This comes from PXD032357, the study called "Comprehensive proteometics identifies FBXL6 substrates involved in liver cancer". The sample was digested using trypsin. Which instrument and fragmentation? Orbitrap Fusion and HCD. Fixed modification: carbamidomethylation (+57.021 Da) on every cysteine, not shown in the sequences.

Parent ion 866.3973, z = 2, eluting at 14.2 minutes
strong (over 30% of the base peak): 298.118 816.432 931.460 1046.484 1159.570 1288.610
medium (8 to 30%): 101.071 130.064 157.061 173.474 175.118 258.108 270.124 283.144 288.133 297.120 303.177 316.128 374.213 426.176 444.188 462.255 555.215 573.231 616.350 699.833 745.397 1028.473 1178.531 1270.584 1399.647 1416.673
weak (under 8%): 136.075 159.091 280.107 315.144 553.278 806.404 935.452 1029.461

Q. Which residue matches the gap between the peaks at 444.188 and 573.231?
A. The separation is 129.043, consistent with glutamate (E) at residue mass 129.043.

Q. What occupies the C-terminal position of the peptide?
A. R (arginine).

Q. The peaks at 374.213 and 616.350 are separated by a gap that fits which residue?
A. The two peaks differ by 242.137; this matches lysine (K) with a diglycine remnant of ubiquitin, residue mass 242.138.

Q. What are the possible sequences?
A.
1) EWQELDDAEK[GG]AQR, probability 99%

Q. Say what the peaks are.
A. y1 +R = 175.118, y2 +Q = 303.177, y3 +A = 374.213, y4 +K[GG] = 616.350, y5 +E = 745.397, y6 +A = 816.432, y7 +D = 931.460, y8 +D = 1046.484, y9 +L = 1159.570, y10 +E = 1288.610, y11 +Q = 1416.673, b2 +EW = 316.128, b3 +Q = 444.188, b4 +E = 573.231, y8-H2O = 1028.473, y8-NH3 = 1029.461, y11-NH3 = 1399.647, y11-H2O^2 = 699.833, b2-H2O = 298.118, b3-H2O = 426.176, b4-H2O = 555.215, a2 = 288.133, internal QE = 258.108, internal WQ = 315.144, Imm-Q = 101.071, Imm-W = 159.091